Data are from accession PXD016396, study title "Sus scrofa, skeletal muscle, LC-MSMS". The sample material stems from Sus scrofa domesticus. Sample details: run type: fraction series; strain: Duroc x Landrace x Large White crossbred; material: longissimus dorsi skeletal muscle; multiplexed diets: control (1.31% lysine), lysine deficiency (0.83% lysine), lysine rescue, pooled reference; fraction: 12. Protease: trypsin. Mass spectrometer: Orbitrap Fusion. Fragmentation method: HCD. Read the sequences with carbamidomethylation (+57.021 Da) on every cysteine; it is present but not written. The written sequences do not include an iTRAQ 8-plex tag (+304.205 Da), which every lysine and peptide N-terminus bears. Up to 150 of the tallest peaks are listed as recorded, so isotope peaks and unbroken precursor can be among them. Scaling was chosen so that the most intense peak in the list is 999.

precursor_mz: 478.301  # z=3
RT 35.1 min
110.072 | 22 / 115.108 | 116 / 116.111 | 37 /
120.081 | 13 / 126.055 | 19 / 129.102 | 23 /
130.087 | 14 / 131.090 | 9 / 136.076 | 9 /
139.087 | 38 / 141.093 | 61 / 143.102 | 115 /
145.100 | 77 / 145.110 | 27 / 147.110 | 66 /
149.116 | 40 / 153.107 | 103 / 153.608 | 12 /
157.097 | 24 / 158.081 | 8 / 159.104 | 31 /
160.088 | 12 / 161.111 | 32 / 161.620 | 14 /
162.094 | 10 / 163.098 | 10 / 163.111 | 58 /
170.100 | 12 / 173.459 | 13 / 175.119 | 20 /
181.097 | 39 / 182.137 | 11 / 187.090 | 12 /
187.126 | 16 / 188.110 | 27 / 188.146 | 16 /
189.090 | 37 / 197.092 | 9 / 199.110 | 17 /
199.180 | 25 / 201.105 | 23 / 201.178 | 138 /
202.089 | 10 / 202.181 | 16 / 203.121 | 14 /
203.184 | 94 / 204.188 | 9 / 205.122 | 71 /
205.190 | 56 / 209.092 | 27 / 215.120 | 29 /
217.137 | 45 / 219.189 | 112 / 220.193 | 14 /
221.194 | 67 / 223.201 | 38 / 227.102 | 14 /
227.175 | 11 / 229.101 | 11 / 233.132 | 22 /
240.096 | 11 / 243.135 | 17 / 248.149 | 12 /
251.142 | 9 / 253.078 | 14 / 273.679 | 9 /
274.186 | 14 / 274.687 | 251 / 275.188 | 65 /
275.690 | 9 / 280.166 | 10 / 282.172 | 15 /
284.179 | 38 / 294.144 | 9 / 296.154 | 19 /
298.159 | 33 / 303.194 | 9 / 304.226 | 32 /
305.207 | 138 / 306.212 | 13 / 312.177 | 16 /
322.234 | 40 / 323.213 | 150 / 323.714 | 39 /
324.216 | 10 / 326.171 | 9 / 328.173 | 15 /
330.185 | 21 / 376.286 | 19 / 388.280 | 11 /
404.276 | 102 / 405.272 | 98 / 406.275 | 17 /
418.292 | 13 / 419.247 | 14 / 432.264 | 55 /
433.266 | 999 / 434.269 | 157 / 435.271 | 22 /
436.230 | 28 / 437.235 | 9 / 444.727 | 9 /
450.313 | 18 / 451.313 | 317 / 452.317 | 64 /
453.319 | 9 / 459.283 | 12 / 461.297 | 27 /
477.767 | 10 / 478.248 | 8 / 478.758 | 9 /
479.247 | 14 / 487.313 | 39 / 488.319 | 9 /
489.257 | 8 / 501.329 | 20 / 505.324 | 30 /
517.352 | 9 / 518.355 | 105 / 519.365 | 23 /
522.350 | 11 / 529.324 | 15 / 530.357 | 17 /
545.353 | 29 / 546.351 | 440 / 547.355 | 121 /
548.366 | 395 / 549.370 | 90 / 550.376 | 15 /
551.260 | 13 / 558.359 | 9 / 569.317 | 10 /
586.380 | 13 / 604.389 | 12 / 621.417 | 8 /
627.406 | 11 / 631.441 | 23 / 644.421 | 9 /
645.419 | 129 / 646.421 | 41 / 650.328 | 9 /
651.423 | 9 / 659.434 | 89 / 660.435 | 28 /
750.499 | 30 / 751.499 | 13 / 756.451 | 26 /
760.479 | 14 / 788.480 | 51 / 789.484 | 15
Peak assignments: {"115.108": "tag reporter", "116.111": "tag reporter", "199.180": "internal II-CO", "209.092": "internal EP-H2O", "227.102": "internal EP", "227.175": "internal II", "274.687": "y(2)²⁺", "275.188": "y(2)²⁺ M+1", "275.690": "y(2)²⁺ M+2", "305.207": "intact tag", "306.212": "intact tag M+1", "323.213": "y(3)²⁺", "323.714": "y(3)²⁺ M+1", "324.216": "y(3)²⁺ M+2", "405.272": "a(1)", "406.275": "a(1) M+1", "433.266": "b(1)", "434.269": "b(1) M+1", "435.271": "b(1) M+2", "437.235": "internal IEPP", "451.313": "y(1)", "452.317": "y(1) M+1", "453.319": "y(1) M+2", "518.355": "a(2)", "529.324": "b(2)-NH3", "530.357": "y(2)-H2O", "546.351": "b(2)", "547.355": "b(2) M+1", "548.366": "y(2)", "549.370": "y(2) M+1", "550.376": "y(2) M+2", "627.406": "y(3)-H2O", "631.441": "a(3)", "645.419": "y(3)", "646.421": "y(3) M+1", "659.434": "b(3)", "660.435": "b(3) M+1", "756.451": "y(4)-H2O", "760.479": "a(4)", "788.480": "b(4)", "789.484": "b(4) M+1"}
Rank 1: QIIEPPK - 95%
Formula: C52[13C]14H113N15[15N]2O17
Theoretical neutral mass: 1431.8911 Da
Explained intensity: 60%
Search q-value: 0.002
Neutral mass: 1431.881 Da